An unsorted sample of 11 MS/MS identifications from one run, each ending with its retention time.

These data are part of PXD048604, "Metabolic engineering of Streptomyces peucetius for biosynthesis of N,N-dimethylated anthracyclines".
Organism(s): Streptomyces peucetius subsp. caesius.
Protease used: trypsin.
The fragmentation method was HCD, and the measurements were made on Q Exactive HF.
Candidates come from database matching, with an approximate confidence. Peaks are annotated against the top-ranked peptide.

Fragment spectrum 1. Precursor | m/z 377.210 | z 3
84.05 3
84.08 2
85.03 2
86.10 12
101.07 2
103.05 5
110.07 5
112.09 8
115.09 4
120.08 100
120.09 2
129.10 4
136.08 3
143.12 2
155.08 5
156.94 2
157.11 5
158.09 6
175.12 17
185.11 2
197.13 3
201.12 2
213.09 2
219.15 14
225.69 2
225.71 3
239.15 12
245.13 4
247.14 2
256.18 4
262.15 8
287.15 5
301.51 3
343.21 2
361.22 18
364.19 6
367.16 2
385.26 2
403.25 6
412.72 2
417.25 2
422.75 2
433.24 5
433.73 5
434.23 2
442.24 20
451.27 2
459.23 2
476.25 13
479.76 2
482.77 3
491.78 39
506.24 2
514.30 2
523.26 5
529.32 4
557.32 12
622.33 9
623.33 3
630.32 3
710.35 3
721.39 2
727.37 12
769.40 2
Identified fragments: 175.12 = y1 +R; 262.15 = y2 +S; 361.22 = y3 +V; 476.25 = y4 +D; 287.15 = y5^2 +P; 630.32 = y6 +G; 727.37 = y7 +P; 364.19 = y7^2; 442.24 = y8^2 +R; 491.78 = y9^2 +V; 247.14 = b2 +FV; 403.25 = b3 +R; 557.32 = b5 +PG; 769.40 = b7 +PD; 157.11 = y1-18; 158.09 = y1-17; 245.13 = y2-17; 343.21 = y3-18; 710.35 = y7-17; 433.24 = y8-18^2; 433.73 = y8-17^2; 482.77 = y9-18^2; 219.15 = a2; 529.32 = a5; 155.08 = int(PG); 213.09 = int(PD); 256.18 = int(VR); 367.16 = int(PGPD); 112.09 = Imm-R-17; 120.08 = Imm-F
Peptide candidates:
1) FVRPGPDVSR	confident, 99%
tR = 24.8 min

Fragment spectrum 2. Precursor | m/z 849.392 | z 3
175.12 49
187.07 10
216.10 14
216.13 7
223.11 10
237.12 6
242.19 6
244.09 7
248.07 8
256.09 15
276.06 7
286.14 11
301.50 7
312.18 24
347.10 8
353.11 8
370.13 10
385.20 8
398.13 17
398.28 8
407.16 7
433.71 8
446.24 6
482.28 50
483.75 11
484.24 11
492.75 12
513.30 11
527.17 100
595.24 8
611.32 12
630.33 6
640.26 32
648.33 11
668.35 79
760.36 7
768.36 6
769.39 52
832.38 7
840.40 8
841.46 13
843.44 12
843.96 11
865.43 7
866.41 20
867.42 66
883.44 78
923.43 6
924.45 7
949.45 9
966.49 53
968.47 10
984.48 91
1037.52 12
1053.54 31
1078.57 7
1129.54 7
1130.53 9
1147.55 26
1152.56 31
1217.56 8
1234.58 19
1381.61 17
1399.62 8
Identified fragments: 175.12 = y1 +R; 312.18 = y2 +H; 482.28 = y4 +GL; 611.32 = y5 +E; 668.35 = y6 +G; 769.39 = y7 +T; 385.20 = y7^2; 883.44 = y8 +N; 984.48 = y9 +T; 492.75 = y9^2; 1147.55 = y10 +Y; 1234.58 = y11 +S; 398.13 = b4; 527.17 = b5 +E; 640.26 = b6 +L; 768.36 = b7 +K; 867.42 = b8 +V; 966.49 = b9 +V; 483.75 = b9^2; 1037.52 = b10 +A; 1152.56 = b11 +D; 1399.62 = b13 +C[+57.0215]S; 832.38 = b15^2 +YT; 865.43 = y8-18; 866.41 = y8-17; 433.71 = y8-17^2; 484.24 = y9-17^2; 1129.54 = y10-18; 1130.53 = y10-17; 1217.56 = y11-17; 949.45 = b9-17; 1381.61 = b13-18; 256.09 = a3; 370.13 = a4; 187.07 = int(AD); 216.10 = int(TN); 242.19 = int(LK); 244.09 = int(NE); 248.07 = int(C[+57.0215]S); 276.06 = int(DC[+57.0215]); 286.14 = int(VAD); 347.10 = int(ADC[+57.0215]); 398.28 = int(KVVA)
Peptide candidates:
1) [-17.0265]-QGDNELKVVADC[+57.0215]SYTNTGEGLHR	confident, 99%
tR = 41.3 min

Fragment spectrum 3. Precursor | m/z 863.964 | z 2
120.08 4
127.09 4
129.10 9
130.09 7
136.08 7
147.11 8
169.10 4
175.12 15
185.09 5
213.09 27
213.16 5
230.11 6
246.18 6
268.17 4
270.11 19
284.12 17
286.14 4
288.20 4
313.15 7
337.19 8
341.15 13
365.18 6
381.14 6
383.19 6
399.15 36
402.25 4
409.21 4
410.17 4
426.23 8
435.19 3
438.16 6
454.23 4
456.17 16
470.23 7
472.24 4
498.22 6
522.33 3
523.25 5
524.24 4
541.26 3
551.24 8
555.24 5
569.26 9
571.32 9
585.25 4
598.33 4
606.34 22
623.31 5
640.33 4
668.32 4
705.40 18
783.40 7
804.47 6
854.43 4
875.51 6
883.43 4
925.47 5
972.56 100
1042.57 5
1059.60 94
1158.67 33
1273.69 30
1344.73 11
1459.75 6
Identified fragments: 175.12 = y1 +R; 288.20 = y2 +L; 402.25 = y3 +N; 606.34 = y5 +GF; 705.40 = y6 +V; 804.47 = y7 +V; 875.51 = y8 +A; 972.56 = y9 +P; 1059.60 = y10 +S; 1158.67 = y11 +V; 1273.69 = y12 +D; 1344.73 = y13 +A; 1459.75 = y14 +D; 268.17 = b3 +LGP; 383.19 = b4 +D; 454.23 = b5 +A; 569.26 = b6 +D; 668.32 = b7 +V; 1042.57 = y10-17; 571.32 = y11-17^2; 365.18 = b4-18; 551.24 = b6-18; 426.23 = a5; 541.26 = a6; 640.33 = a7; 169.10 = int(PA); 185.09 = int(SP); 213.09 = int(PD); 270.11 = int(GPD); 284.12 = int(PDA); 286.14 = int(ADV); 341.15 = int(GPDA); 399.15 = int(PDAD); 498.22 = int(PDADV); 585.25 = int(PDADVS); 120.08 = Imm-F
Peptide candidates:
1) LGPDADVSPAVVGFNLR	confident, 99%
tR = 55.8 min

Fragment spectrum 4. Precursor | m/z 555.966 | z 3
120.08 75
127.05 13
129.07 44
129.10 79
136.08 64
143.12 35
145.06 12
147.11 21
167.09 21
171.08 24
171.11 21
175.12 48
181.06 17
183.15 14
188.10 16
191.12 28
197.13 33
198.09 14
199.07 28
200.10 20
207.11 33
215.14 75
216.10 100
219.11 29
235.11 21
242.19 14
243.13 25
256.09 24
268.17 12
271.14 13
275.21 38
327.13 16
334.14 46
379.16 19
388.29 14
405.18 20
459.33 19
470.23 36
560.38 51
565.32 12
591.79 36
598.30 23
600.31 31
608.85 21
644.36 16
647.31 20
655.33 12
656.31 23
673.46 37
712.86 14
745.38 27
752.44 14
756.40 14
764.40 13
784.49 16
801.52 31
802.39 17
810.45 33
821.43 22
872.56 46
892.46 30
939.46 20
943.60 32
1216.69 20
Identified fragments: 147.11 = y1 +K; 275.21 = y2 +K; 388.29 = y3 +I; 459.33 = y4 +A; 560.38 = y5 +T; 673.46 = y6 +I; 801.52 = y7 +Q; 872.56 = y8 +A; 943.60 = y9 +A; 1216.69 = y12 +GSE; 608.85 = y12^2; 644.36 = y13^2 +A; 216.10 = b2 +TN; 379.16 = b3 +Y; 129.10 = y1-18; 784.49 = y7-17; 198.09 = b2-18; 199.07 = b2-17; 188.10 = a2; 271.14 = int(AAQ); 136.08 = Imm-Y
Peptide candidates:
1) TNYAGSEAAQITAIKK	confident, 99%
tR = 32.5 min

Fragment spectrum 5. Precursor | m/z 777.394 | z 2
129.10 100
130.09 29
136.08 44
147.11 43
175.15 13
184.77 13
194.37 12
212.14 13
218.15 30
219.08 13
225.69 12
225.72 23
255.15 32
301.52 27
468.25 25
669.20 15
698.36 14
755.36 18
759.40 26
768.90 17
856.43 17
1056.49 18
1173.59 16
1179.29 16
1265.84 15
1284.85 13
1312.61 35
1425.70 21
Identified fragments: 147.11 = y1 +K; 218.15 = y2 +A; 468.25 = y4 +SY; 755.36 = y7 +TGE; 1056.49 = y10 +AET; 1312.61 = y13 +GAQ; 1425.70 = y14 +L; 1173.59 = b12; 129.10 = y1-18; 130.09 = y1-17; 136.08 = Imm-Y
Peptide candidates:
1) KLGAQAETTGESYAK	confident, 99%
tR = 22.4 min

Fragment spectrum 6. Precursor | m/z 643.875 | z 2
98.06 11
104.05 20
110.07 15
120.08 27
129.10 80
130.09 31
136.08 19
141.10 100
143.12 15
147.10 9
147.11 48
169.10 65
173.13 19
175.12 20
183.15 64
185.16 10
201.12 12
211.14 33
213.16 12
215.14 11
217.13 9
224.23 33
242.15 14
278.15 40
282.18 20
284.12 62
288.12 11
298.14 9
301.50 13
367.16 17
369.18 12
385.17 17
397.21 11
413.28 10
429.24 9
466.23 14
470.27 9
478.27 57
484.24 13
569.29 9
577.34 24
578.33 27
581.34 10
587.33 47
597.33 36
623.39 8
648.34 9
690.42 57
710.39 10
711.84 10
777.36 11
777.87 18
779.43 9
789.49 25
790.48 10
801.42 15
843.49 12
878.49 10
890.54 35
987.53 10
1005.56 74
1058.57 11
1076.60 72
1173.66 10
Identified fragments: 147.11 = y1 +K; 278.15 = y2 +M; 478.27 = y4 +SL; 577.34 = y5 +V; 690.42 = y6 +L; 789.49 = y7 +V; 890.54 = y8 +T; 1005.56 = y9 +D; 1076.60 = y10 +A; 1173.66 = y11 +P; 587.33 = y11^2; 211.14 = b2 +LP; 282.18 = b3 +A; 397.21 = b4 +D; 597.33 = b6 +TV; 129.10 = y1-18; 130.09 = y1-17; 578.33 = y11-18^2; 878.49 = b9-18; 183.15 = a2; 141.10 = int(PA-28); 169.10 = int(PA); 173.13 = int(TV-28); 185.16 = int(VL-28); 201.12 = int(TV); 213.16 = int(VL); 284.12 = int(PAD); 288.12 = int(ADT); 385.17 = int(PADT); 413.28 = int(TVLV); 429.24 = int(DTVL); 484.24 = int(PADTV); 104.05 = Imm-M
Peptide candidates:
1) LPADTVLVSLMK	confident, 99%
tR = 62.3 min

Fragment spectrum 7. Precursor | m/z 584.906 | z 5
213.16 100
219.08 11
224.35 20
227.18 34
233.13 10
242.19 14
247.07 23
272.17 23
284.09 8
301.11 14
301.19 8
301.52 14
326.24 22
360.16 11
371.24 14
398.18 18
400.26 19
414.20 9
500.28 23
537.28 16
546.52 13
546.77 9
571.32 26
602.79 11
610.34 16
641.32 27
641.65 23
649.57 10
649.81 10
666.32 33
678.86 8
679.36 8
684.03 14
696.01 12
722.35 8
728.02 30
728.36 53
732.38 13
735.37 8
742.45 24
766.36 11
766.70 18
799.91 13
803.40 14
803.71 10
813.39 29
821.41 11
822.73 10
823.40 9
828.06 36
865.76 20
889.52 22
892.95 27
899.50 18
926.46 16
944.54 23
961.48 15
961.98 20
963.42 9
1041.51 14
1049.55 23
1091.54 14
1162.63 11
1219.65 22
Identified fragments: 400.26 = y4; 742.45 = y7 +SVR; 889.52 = y8 +F; 1049.55 = y9 +C[+57.0215]; 1162.63 = y10 +L; 1219.65 = y11 +G; 610.34 = y11^2; 678.86 = y12^2 +H; 799.91 = y15^2 +GQG; 892.95 = y17^2 +GE; 961.48 = y18^2 +H; 641.32 = y18^3; 1091.54 = y20^2 +PY; 728.02 = y20^3; 766.36 = y21^3 +D; 828.06 = y23^3 +GQ; 865.76 = y24^3 +L; 213.16 = b2 +VL; 326.24 = b3 +I; 301.11 = int(GQD); 398.18 = int(PYH); 414.20 = int(LGQD); 679.36 = y12^2 isotope; 728.36 = y20^3 isotope; 766.70 = y21^3 isotope; 961.98 = y18^2 isotope
Peptide candidates:
1) VLILGQDPYHGEGQGHGLC[+57.0215]FSVRPGVK	confident, 99%
tR = 46.7 min

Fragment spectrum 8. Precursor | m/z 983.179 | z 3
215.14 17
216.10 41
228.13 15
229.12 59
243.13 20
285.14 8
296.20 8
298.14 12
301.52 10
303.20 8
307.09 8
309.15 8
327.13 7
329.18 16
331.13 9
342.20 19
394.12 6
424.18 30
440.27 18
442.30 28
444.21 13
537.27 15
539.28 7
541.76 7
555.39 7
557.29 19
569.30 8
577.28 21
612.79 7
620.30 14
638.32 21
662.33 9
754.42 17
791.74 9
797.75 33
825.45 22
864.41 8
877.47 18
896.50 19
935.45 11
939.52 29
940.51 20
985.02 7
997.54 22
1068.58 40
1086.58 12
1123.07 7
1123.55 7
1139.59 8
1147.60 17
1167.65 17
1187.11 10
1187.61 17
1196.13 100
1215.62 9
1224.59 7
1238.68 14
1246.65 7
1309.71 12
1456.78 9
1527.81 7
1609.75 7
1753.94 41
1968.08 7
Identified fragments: 303.20 = y3 +GVK; 440.27 = y4 +H; 569.30 = y5 +E; 754.42 = y7 +GK; 825.45 = y8 +A; 896.50 = y9 +A; 997.54 = y10 +T; 1068.58 = y11 +A; 1167.65 = y12 +V; 1238.68 = y13 +A; 1309.71 = y14 +A; 1456.78 = y15 +F; 1527.81 = y16 +A; 1753.94 = y18 +PE; 877.47 = y18^2; 1968.08 = y20 +LT; 1147.60 = y23^2 +PND; 1196.13 = y24^2 +P; 1246.65 = y25^2 +T; 229.12 = b2 +DL; 342.20 = b3 +I; 557.29 = b5 +NT; 1187.11 = y24-18^2; 1187.61 = y24-17^2; 539.28 = b5-18; 215.14 = int(LT); 216.10 = int(NT); 228.13 = int(IN); 298.14 = int(PEA); 309.15 = int(PPN); 327.13 = int(PND); 329.18 = int(INT); 424.18 = int(PPND); 444.21 = int(NDLT); 638.32 = int(PPNDLT)
Peptide candidates:
1) DLINTPPNDLTPEAFAAVATAAGKEHGVK	confident, 99%
tR = 61.1 min

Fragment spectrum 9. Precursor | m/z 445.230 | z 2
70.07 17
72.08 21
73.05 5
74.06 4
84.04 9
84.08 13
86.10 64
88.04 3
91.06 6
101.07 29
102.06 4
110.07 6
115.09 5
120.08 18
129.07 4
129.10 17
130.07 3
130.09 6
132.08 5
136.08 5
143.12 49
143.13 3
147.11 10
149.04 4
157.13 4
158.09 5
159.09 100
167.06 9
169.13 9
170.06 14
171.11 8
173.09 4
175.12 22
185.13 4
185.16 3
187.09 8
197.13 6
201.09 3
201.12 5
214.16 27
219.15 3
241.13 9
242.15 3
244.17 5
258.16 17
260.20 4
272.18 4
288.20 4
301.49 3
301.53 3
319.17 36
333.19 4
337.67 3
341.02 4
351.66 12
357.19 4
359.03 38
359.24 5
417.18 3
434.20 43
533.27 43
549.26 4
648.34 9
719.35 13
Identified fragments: 175.12 = y1 +R; 319.17 = y3 +SG; 434.20 = y4 +D; 533.27 = y5 +V; 719.35 = y6 +W; 171.11 = b2 +GL; 357.19 = b3 +W; 158.09 = y1-17; 351.66 = y6-17^2; 143.12 = a2; 72.08 = Imm-V; 86.10 = Imm-L/I; 88.04 = Imm-D; 159.09 = Imm-W
Peptide candidates:
1) GLWVDSGR	confident, 99%
tR = 36.0 min

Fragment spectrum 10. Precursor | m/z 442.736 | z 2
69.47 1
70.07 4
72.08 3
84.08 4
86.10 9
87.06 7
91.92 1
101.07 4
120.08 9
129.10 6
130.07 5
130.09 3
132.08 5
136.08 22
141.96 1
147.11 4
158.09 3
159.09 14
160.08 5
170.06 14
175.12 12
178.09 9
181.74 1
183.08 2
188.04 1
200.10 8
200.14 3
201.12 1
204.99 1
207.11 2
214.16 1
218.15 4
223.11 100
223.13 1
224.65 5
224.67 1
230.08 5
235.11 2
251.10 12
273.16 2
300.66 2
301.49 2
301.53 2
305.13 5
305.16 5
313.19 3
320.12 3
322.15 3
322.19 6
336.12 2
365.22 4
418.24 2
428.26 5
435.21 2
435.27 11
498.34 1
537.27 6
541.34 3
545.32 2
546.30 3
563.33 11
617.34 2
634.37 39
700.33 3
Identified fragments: 175.12 = y1 +R; 322.19 = y2 +F; 435.27 = y3 +I; 563.33 = y4 +Q; 634.37 = y5 +A; 251.10 = b2 +SY; 158.09 = y1-17; 305.16 = y2-17; 418.24 = y3-17; 545.32 = y4-18; 546.30 = y4-17; 617.34 = y5-17; 223.11 = a2; 200.10 = int(AQ); 207.11 = int(YA-28); 235.11 = int(YA); 313.19 = int(AQI); 86.10 = Imm-L/I; 101.07 = Imm-Q; 120.08 = Imm-F; 136.08 = Imm-Y
Peptide candidates:
1) SYAQIFR	confident, 99%
tR = 37.7 min

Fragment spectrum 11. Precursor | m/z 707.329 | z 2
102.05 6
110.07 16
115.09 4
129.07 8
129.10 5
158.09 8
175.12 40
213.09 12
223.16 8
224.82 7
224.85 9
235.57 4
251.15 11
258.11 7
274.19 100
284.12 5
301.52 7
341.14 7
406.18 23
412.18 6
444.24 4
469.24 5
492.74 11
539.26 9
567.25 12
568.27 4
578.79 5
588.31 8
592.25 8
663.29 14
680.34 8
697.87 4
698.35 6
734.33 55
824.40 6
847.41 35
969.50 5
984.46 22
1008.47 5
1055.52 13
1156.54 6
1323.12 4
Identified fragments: 175.12 = y1 +R; 406.18 = y3 +AC[+57.0215]; 592.25 = y5 +AD; 663.29 = y6 +A; 734.33 = y7 +A; 847.41 = y8 +L; 984.46 = y9 +H; 492.74 = y9^2; 1055.52 = y10 +A; 1156.54 = y11 +T; 578.79 = y11^2; 129.07 = b2 +GA; 258.11 = b3 +E; 567.25 = b6 +TAH; 680.34 = b7 +L; 1008.47 = b11; 158.09 = y1-17; 341.14 = b4-18; 412.18 = b5-18; 539.26 = a6; 223.16 = int(HL-28); 251.15 = int(HL); 102.05 = Imm-E; 110.07 = Imm-H
Peptide candidates:
1) GAETAHLAAADAC[+57.0215]R	probable, 90%
tR = 22.2 min